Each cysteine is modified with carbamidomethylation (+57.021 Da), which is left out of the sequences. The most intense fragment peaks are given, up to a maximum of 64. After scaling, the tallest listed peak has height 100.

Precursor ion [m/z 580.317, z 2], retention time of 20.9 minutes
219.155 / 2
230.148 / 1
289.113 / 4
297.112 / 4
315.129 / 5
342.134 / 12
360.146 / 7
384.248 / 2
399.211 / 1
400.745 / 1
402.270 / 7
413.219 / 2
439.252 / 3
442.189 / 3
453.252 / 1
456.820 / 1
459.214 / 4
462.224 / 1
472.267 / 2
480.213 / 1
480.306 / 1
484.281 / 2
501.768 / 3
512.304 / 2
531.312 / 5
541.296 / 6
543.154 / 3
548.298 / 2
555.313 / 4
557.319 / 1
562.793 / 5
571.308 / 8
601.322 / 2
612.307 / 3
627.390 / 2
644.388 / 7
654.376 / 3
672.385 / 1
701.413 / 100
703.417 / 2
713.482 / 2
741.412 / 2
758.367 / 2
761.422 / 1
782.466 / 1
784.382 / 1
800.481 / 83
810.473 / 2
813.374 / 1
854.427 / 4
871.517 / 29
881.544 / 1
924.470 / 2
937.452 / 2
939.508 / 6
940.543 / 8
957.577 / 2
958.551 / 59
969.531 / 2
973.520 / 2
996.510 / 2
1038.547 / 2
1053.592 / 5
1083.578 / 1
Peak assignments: 289.11 -> b3, 342.13 -> b4-H2O, 360.15 -> b4, 400.75 -> y8++, 402.27 -> y4, 442.19 -> b5-NH3, 459.21 -> b5, 531.31 -> y5, 571.31 -> precursor-H2O++, 612.31 -> b7-NH3, 644.39 -> y6, 701.41 -> y7, 758.37 -> b8, 782.47 -> y8-H2O, 800.48 -> y8, 854.43 -> b9-NH3, 871.52 -> y9, 924.47 -> b10-H2O, 940.54 -> y10-H2O, 958.55 -> y10, 996.51 -> b11-NH3
Candidate: SNSAVGLELAAK
Reliability: very strong, 99%
Modifications: none
Share of listed intensity explained: 78%
Protein: Mitochondrial outer membrane protein porin (PDIGIT_LOCUS11759, A0A9W4XNQ1)
Location: 229-240
Protein's organism: Periconia digitata
Residues the ladder does not order: S1-N2, L9-K12

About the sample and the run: Source organism: Periconia digitata. Sample conditions: strain: Y3 (CNCM I-4278); material: mycelium. Protease used: trypsin. Instrument for these spectra: timsTOF Pro.